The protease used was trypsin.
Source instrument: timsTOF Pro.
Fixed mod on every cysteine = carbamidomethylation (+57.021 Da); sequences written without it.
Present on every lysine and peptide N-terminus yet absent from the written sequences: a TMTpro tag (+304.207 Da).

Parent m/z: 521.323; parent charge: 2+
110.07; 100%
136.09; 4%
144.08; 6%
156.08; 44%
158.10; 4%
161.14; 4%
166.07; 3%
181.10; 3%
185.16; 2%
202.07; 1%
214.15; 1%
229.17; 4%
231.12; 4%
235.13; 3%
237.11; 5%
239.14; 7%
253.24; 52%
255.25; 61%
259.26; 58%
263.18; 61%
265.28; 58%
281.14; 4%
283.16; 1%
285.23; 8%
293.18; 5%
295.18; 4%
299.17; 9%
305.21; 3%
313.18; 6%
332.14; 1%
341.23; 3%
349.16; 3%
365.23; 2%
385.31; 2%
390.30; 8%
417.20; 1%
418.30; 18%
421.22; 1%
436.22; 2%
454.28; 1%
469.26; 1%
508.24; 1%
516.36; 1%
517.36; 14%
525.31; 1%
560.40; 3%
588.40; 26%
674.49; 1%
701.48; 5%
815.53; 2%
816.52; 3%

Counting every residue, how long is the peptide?
7 residues.

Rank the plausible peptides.
IVALNAH, almost certain

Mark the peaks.
m/z 110.07: immonium H
m/z 156.08: y1
m/z 305.21: whole tag
m/z 390.30: a1
m/z 418.30: b1
m/z 508.24: y5-NH3
m/z 517.36: b2
m/z 560.40: a3
m/z 588.40: b3
m/z 701.48: b4
m/z 815.53: b5

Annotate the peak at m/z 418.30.
The peak at m/z 418.30 is b1: the first residue (I), charge 1+.